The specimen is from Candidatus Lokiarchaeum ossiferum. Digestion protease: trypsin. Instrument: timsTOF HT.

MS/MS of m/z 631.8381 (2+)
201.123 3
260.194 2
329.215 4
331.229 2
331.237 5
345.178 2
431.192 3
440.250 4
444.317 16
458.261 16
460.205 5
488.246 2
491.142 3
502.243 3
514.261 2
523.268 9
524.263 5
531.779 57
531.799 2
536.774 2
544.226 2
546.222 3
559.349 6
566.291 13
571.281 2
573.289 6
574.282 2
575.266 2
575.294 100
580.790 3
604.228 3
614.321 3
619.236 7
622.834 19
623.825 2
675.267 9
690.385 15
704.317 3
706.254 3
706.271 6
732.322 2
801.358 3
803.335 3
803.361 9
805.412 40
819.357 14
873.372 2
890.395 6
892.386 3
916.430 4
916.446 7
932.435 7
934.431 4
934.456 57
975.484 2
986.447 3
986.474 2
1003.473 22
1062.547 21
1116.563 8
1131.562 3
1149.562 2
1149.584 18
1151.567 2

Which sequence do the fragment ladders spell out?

With a charge of 2+, the precursor at m/z 631.8381 amounts to 1261.662 Da as a neutral molecule.

Reading the y ions from the C-terminus, with water plus a proton (19.018) as the start:
y2 260.194: +241.176 = a gap consistent with K + L/I
y3 331.237: +71.043 = A
y4 444.317: +113.080 = L/I
y5 559.349: +115.032 = D
y6 690.385: +131.036 = M
y7 805.412: +115.027 = D
y8 934.456: +129.044 = E
y9 1062.547: +128.091 = K
y10 1149.584: +87.037 = S
From the last y ion to the whole peptide (MH+): 113.08 = L/I

b fragments, read from the N-terminus, starting with one proton (1.007):
b2 201.123: +200.116 = a gap consistent with L/I + S, or T + V
b3 329.215: +128.092 = K
b4 458.261: +129.046 = E
b5 573.289: +115.028 = D
b6 704.317: +131.028 = M
b7 819.357: +115.040 = D
b8 932.435: +113.078 = L/I
b9 1003.473: +71.038 = A
b10 1116.563: +113.090 = L/I
Going from the last b ion to the whole peptide (MH+ minus water): 128.10 = K

The match is the peptide ISKEDMDLAIK. Its calculated mass is 1261.659 Da. The steps do not tell L from I, so the letters chosen there are not shown by the ladders.

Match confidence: very strong, 99%
Ions assigned:
| m/z | ion |
|---|---|
| 201.123 | b2 |
| 260.194 | y2 |
| 329.215 | b3 |
| 331.237 | y3 |
| 345.178 | internal SKE |
| 440.250 | b4-H2O |
| 444.317 | y4 |
| 458.261 | b4 |
| 460.205 | internal SKED |
| 491.142 | internal EDMD |
| 502.243 | b9^2 |
| 523.268 | y9-NH3^2 |
| 531.779 | y9^2 |
| 559.349 | y5 |
| 566.291 | y10-H2O^2 |
| 573.289 | b5 |
| 575.294 | y10^2 |
| 622.834 | precursor-H2O^2 |
| 690.385 | y6 |
| 704.317 | b6 |
| 805.412 | y7 |
| 819.357 | b7 |
| 916.446 | y8-H2O |
| 932.435 | b8 |
| 934.456 | y8 |
| 975.484 | a9 |
| 986.447 | b9-NH3 |
| 1003.473 | b9 |
| 1062.547 | y9 |
| 1116.563 | b10 |
| 1131.562 | y10-H2O |
| 1149.584 | y10 |